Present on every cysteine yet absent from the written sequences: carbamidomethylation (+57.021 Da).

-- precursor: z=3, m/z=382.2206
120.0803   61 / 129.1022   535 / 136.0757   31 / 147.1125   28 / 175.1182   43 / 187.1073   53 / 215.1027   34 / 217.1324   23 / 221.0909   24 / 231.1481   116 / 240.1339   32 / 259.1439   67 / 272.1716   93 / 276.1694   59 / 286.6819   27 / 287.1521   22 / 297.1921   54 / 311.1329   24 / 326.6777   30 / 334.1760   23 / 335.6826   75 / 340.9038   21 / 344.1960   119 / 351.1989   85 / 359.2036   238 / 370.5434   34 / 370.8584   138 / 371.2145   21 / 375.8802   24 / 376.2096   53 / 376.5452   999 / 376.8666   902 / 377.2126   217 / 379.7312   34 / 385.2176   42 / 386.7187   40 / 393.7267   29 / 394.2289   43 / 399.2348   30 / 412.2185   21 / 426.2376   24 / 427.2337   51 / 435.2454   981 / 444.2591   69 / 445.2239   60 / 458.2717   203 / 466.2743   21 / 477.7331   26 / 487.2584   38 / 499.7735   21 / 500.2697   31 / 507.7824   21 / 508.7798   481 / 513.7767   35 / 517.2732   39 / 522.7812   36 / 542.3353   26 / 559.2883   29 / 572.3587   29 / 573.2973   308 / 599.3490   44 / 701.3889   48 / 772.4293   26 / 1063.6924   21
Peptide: KFPAKDVSPR, probability 99%
PTMs: none
Molecular formula: C52H85N15O14
Monoisotopic mass: 1143.6400 Da
Cleavages seen: 9 of 9
Observed mass: 1143.640 Da
Order not shown by the fragments: none
Assignments:
y1	175.1182
y2	272.1716
y3	359.2036
y4	458.2717
y5	573.2973
y5^2	287.1521
y6	701.3889
y6^2	351.1989
y7	772.4293
y7^2	386.7187
y8^2	435.2454
y9^2	508.7798
b2	276.1694
b4	444.2591
b5	572.3587
b5^2	286.6819
b6^2	344.1960
b7^2	393.7267
y8-H2O^2	426.2376
y9-H2O^2	499.7735
y9-NH3^2	500.2697
b2-NH3	259.1439
b4-NH3	427.2337
b6-NH3^2	335.6826
b7-NH3^2	385.2176
precursor-NH3^3	376.5452
int VS	187.1073
int DV	215.1027
int PAK	297.1921
int PAKD	412.2185
F immonium	120.0803

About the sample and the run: Recorded for this sample: run type: standard. The method of fragmentation was HCD. Sample: chemically synthesised peptides.